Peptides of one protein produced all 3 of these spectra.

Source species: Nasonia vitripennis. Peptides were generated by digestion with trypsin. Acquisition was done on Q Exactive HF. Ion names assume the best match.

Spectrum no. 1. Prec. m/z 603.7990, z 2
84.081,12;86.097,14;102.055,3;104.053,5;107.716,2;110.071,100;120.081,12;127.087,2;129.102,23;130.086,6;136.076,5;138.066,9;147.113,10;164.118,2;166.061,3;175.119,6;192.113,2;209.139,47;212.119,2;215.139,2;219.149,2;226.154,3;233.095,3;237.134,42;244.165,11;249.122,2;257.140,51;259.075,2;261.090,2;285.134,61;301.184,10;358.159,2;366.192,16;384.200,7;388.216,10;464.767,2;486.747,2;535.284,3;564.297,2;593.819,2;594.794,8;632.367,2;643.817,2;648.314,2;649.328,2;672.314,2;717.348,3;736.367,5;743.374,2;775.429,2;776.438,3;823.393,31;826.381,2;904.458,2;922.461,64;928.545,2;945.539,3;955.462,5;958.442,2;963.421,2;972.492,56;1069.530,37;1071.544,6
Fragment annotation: y1 147.113, y2 244.165, y3 301.184, y4 388.216, y5 535.284, y6 649.328, y7 736.367, y8 823.393, y9 922.461, y10 1069.530, b2 285.134, b3 384.200, b6 672.314, b9 963.421, y1-H2O 129.102, y1-NH3 130.086, y2-H2O 226.154, y9-H2O 904.458, b3-H2O 366.192, a2 257.140, precursor-H2O^2 594.794, imm. K-NH3 84.081, imm. H 110.071, imm. F 120.081
Rank 1: HFVSSNFSGPK (firm, 99%)

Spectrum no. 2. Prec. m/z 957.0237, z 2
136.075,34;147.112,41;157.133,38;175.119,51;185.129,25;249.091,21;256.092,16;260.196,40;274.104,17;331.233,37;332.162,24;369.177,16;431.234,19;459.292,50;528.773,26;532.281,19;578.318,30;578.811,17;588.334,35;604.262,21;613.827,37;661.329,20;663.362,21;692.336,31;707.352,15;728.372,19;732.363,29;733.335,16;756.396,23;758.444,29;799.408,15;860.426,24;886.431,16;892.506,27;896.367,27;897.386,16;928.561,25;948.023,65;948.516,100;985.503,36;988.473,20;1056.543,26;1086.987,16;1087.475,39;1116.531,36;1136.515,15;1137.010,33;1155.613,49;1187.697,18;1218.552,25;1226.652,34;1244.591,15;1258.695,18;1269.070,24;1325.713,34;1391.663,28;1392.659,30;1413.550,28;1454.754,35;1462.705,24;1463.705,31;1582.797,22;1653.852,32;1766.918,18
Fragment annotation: y1 147.112, y2 260.196, y3 331.233, y5 459.292, y6 588.334, y8 758.444, y18^2 892.506, b6 728.372, b7 799.408, b8 886.431, b9 985.503, b10 1056.543, b10^2 528.773, b11 1155.613, b11^2 578.318, b12 1226.652, b12^2 613.827, b13 1325.713, b13^2 663.362, b14 1454.754, b15^2 756.396, b16 1582.797, b17 1653.852, b18 1766.918, precursor-H2O^2 948.023, precursor-NH3^2 948.516
Rank 1: ERNSQLASVAVAVEGAALK (firm, 99%)
Looks chimeric with: AIM(ox)TYVSC(cam)YYHAFQGAQQAETAANR (3+), giving y1 175.119, b2 185.129, b3 332.162, y4 431.234, y5 532.281, y6 661.329, y7 732.363, y8 860.426, y9 988.473, y11 1116.531, y12 1244.591, y13 1391.663, y14 1462.705

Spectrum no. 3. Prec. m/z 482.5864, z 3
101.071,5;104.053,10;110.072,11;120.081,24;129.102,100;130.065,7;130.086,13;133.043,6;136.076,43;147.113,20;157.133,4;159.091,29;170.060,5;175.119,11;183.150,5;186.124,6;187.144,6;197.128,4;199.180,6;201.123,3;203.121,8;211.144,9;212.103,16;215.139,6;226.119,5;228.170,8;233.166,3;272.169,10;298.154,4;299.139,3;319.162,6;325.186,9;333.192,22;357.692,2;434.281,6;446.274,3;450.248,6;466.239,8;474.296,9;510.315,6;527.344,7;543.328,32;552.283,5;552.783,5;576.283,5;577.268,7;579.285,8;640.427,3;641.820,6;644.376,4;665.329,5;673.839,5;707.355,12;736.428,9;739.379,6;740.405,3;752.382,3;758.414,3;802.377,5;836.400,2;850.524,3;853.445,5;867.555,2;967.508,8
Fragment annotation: y1 147.113, y2 333.192, y3 446.274, y4 543.328, y4^2 272.169, y5 644.376, y6 758.414, y11^2 673.839, b2 228.170, b7 802.377, y1-H2O 129.102, y1-NH3 130.086, y6-H2O 740.405, y11-NH3^2 665.329, b2-NH3 211.144, imm. C(cam) 133.043, imm. W 159.091
Rank 1: VKWGGC(cam)NTPLWK (good, 90%)

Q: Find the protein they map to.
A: Cytochrome b-c1 complex subunit 2, mitochondrial (100124277, A0A7M6UFT2).

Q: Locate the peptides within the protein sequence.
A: HFVSSNFSGPK (200-210), ERNSQLASVAVAVEGAALK (252-270), VKWGGCNTPLWK (291-302).

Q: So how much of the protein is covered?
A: Coverage: 42 of 441 residues, 10%.